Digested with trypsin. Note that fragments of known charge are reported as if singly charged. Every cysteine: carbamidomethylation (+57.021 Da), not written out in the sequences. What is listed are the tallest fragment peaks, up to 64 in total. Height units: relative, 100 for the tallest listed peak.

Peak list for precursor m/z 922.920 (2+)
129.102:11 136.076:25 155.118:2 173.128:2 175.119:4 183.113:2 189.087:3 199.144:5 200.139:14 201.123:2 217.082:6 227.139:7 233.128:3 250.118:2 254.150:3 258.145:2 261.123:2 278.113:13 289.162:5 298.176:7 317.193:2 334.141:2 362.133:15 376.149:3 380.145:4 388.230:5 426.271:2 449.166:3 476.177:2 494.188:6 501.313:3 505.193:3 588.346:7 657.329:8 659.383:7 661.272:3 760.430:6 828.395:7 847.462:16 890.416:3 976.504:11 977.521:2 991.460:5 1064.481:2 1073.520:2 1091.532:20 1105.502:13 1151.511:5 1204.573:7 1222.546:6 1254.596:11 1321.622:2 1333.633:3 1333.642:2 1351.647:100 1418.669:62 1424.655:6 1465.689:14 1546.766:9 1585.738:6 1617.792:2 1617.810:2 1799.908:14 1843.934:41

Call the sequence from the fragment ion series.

For precursor m/z 922.920 and charge 2+: neutral mass 1843.825 Da.

y-ion series, C-terminus onward, starting at 19.018 (water plus a proton):
y1 175.119: +156.101 = R
y2 289.162: +114.043 = N
y3 388.230: +99.068 = V
y4 501.313: +113.083 = L/I
y5 588.346: +87.033 = S
y6 659.383: +71.037 = A
y7 760.430: +101.047 = T
y8 847.462: +87.032 = S
y9 976.504: +129.042 = E
y10 1091.532: +115.028 = D
y11 1254.596: +163.064 = Y
y12 1351.647: +97.051 = P
y13 1465.689: +114.042 = N
Mass difference, last y ion to MH+: 379.14 = an unread stretch

b series, read from the N-terminus, starting from a proton (1.007):
b2 217.082: +216.075 = a gap that could be D + T, or E + S
b3 380.145: +163.063 = Y
b4 494.188: +114.043 = N

Putting the steps together: (216.075 Da)YNPYDESTASLVNR. This is not a full sequence. Mass does not tell L from I, so L stands for either.

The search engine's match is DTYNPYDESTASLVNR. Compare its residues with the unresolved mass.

Gap 216.075 -> DT (216.075)
Its calculated mass is 1843.822 Da, and the precursor gives 1843.825.

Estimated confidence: secure
Fragment matches: imm Y 136.076; internal-SL-CO 173.128; y1 175.119; internal-SL-H2O 183.113; a2 189.087; internal-SL 201.123; b2 217.082; internal-PY-CO 233.128; internal-YN-CO 250.118; internal-PY 261.123; internal-YN 278.113; y2 289.162; b3-H2O 362.133; internal-PYD 376.149; b3 380.145; y3 388.230; b4-H2O 476.177; b4 494.188; y4 501.313; internal-PYDE 505.193; y5 588.346; y6 659.383; y7 760.430; y8 847.462; y9 976.504; y10-H2O 1073.520; y10 1091.532; y11 1254.596; y12-H2O 1333.642; y12 1351.647; y13 1465.689